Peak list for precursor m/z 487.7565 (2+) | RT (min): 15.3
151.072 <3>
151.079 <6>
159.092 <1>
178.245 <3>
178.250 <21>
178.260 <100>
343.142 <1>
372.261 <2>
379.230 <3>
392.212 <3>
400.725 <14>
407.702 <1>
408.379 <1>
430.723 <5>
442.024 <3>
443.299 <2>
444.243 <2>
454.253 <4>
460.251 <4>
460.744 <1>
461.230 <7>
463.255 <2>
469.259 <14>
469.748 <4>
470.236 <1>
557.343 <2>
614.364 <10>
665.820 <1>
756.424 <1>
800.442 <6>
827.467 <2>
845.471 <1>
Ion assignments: 372.26 is y3 | 443.30 is y4 | 557.34 is y5 | 614.36 is y6 | 800.44 is y7 | 400.73 is y7++ | 444.24 is y8++ | 392.21 is y7-NH3++ | 343.14 is b3-H2O | 159.09 is immonium W
Match: SSWGNAPKK [firm, 99%]
Mods: none
Calculated monoisotopic mass: 973.4981 Da
Error: +0.3 ppm
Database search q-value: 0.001
Protein: Trinucleotide repeat-containing gene 6C protein (TNRC6C, Q9HCJ0)
Location: 1121-1129
Taxon: Homo sapiens
Order not shown by the fragments: P7-K9

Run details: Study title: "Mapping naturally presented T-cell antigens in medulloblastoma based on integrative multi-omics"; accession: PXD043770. Organism of origin: Homo sapiens. Recorded for this sample: material: brain tumor tissue; clinical group: medulloblastoma; extract: HLA class I immunoprecipitation (W6/32). The analysis was done without digesting the sample with a protease. Which instrument and fragmentation? Orbitrap Fusion Lumos and CID.